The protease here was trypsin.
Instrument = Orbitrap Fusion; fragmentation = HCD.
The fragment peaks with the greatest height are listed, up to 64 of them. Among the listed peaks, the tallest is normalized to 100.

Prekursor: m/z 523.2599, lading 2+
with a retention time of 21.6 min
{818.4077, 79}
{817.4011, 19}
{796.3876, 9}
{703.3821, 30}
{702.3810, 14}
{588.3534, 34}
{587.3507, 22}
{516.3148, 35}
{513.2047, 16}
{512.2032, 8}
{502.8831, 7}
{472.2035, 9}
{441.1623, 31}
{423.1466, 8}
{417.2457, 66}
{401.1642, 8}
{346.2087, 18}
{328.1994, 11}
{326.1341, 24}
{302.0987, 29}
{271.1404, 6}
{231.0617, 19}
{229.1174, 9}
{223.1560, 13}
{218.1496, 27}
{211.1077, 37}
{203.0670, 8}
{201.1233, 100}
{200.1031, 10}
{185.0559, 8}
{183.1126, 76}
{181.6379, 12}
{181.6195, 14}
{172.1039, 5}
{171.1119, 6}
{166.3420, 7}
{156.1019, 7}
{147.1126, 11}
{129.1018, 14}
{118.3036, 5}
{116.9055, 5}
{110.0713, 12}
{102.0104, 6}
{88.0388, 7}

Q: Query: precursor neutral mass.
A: Applying (m/z − 1.00728) × 2 yields 1044.505 Da.

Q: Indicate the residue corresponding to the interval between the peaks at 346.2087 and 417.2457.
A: The gap comes to 71.0370. The residue that fits is alanine (A), residue mass 71.0371.

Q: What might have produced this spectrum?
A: EVDDAVAQAK (0.99)

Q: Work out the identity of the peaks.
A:
ion	m/z
imm. D	88.0388
y1-H2O	129.1018
y1	147.1126
internal-AV	171.1119
internal-AQ	200.1031
a2	201.1233
internal-DD-CO	203.0670
b2-H2O	211.1077
y2	218.1496
b2	229.1174
internal-DD	231.0617
internal-AQA	271.1404
internal-DDA	302.0987
b3-H2O	326.1341
y3-H2O	328.1994
y3	346.2087
internal-VDDA	401.1642
y4	417.2457
b4-H2O	441.1623
b5-H2O	512.2032
y5	516.3148
y6	587.3507
y7	702.3810
y8	817.4011